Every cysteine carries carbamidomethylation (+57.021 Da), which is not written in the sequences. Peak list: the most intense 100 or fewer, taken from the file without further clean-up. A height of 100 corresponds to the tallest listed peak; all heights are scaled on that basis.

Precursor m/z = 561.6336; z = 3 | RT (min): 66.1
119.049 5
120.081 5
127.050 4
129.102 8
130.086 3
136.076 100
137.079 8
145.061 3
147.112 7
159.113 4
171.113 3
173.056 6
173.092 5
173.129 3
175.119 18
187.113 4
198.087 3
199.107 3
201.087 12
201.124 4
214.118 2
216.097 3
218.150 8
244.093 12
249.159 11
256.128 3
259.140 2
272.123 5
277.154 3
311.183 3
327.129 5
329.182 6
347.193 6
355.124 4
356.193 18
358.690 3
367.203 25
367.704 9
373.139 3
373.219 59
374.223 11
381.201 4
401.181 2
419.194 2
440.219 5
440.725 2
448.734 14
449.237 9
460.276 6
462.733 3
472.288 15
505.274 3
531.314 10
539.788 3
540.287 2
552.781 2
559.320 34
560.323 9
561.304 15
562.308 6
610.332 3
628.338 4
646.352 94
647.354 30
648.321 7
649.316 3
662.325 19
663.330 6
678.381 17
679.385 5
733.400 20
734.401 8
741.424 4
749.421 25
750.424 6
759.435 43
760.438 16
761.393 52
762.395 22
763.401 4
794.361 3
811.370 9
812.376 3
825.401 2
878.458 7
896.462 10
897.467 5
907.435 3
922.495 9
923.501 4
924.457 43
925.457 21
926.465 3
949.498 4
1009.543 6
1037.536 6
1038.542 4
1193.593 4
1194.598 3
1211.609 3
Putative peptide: IYRDNVYLSSVPTR
Confidence in the match: near certain, 99%
Competing matches: none in contention
Modifications: none | Chemical formula: C75H119N21O23 | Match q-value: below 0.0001
Peaks accounted for:
136.08	immonium Y
137.08	immonium Y iso1
171.11	int. PT-CO
173.13	int. LS-CO
175.12	y_1
187.11	y_3++
199.11	int. PT
201.12	int. LS
214.12	int. NV
249.16	a_2
277.15	b_2
356.19	y_3-NH3
373.22	y_3
374.22	y_3 iso1
381.20	b_6++
462.73	b_7++
472.29	y_4
559.32	y_5
560.32	y_5 iso1
628.34	y_6-H2O
646.35	y_6
647.35	y_6 iso1
662.33	b_5
663.33	b_5 iso1
733.40	a_6
734.40	a_6 iso1
741.42	y_7-H2O
759.44	y_7
760.44	y_7 iso1
761.39	b_6
762.40	b_6 iso1
763.40	b_6 iso2
896.46	a_7
897.47	a_7 iso1
907.44	b_7-NH3
922.50	y_8
923.50	y_8 iso1
924.46	b_7
925.46	b_7 iso1
926.47	b_7 iso2
1009.54	a_8
1037.54	b_8
1038.54	b_8 iso1
1193.59	b_10-H2O
1194.60	b_10-H2O iso1
1211.61	b_10

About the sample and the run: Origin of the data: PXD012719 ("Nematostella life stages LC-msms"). The material is from Nematostella vectensis. The proteins had been digested by trypsin. Fragmentation by HCD; spectra measured on Q Exactive.